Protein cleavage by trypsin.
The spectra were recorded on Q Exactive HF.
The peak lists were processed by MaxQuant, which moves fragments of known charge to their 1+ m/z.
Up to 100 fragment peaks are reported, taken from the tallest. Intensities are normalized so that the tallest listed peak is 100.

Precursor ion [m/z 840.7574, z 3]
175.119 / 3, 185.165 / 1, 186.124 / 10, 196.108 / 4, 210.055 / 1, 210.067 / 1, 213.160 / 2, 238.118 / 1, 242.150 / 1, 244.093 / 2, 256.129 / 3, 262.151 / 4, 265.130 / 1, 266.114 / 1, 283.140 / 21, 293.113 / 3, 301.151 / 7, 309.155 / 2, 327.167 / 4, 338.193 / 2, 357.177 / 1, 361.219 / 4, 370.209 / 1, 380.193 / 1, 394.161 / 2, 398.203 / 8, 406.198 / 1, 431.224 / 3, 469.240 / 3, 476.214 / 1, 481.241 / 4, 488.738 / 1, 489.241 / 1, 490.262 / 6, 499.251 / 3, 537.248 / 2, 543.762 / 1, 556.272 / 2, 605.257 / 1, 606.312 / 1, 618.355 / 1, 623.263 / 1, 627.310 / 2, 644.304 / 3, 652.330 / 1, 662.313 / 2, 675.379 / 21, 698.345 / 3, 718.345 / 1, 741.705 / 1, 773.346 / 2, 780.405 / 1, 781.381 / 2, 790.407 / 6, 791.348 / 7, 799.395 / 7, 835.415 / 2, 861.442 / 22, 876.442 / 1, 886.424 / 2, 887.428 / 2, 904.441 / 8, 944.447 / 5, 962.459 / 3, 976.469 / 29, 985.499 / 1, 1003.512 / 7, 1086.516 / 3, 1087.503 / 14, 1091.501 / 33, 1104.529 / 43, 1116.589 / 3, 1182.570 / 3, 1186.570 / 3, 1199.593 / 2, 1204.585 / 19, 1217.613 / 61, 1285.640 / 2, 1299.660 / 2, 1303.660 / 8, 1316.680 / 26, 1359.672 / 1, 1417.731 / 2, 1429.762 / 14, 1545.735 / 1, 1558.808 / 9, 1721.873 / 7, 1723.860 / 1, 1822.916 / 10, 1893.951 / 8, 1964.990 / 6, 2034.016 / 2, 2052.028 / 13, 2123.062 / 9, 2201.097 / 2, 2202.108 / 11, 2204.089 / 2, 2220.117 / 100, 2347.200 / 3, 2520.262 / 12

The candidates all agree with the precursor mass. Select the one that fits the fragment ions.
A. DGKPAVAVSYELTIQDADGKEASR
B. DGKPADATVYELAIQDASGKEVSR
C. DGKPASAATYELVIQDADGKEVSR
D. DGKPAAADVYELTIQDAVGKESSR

Answer: C
Ion matches (b and y): 8 for A, 13 for B, 36 for C and 9 for D.

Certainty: 0.99
Ions assigned: 2220.117 -> y21+ | 1217.613 -> y11+ | 1104.529 -> y10+ | 1091.501 -> b11+ | 976.469 -> y9+ | 1316.680 -> y12+ | 861.442 -> y8+ | 675.379 -> y6+ | 283.140 -> b3-H2O+ | 1204.585 -> b12+ | 1429.762 -> y13+ | 1087.503 -> y10-NH3+ | 2052.028 -> y19+ | 2520.262 -> precursor+ | 2202.108 -> y21-H2O+ | 1822.916 -> y16+ | 186.124 -> int GK | 1558.808 -> y14+ | 2123.062 -> y20+ | 398.203 -> b4+ | 1303.660 -> b13+ | 1893.951 -> y17+ | 1721.873 -> y15+ | 301.151 -> b3+ | 799.395 -> b9+ | 790.407 -> y7+ | 490.262 -> y4+ | 1964.990 -> y18+ | 944.447 -> b10-H2O+ | 262.151 -> y2+ | 327.167 -> int PASA | 361.219 -> y3+ | 962.459 -> b10+ | 1186.570 -> b12-H2O+ | 256.129 -> int PAS | 698.345 -> b8+ | 431.224 -> y8++ | 469.240 -> b5+ | 293.113 -> int YE | 1086.516 -> y10-H2O+ | 175.119 -> y1+ | 499.251 -> int PASAAT | 627.310 -> b7+ | 537.248 -> b11-H2O++ | 1199.593 -> y11-H2O+ | 781.381 -> b9-H2O+ | 556.272 -> b6+ | 1299.660 -> y12-NH3+ | 213.160 -> int LV | 2034.016 -> y19-H2O+ | 1285.640 -> b13-H2O+ | 244.093 -> int QD | 338.193 -> y6++ | 394.161 -> int TYE | 489.241 -> y9++ M+1 | 652.330 -> b13++ | 380.193 -> b4-H2O+ | 488.738 -> y9++ | 618.355 -> y5+ | 370.209 -> a4+ | 543.762 -> y10-H2O++ | 357.177 -> int IQD | 238.118 -> int PAS-H2O | 242.150 -> int IQ | 185.165 -> int LV-CO | 406.198 -> int YEL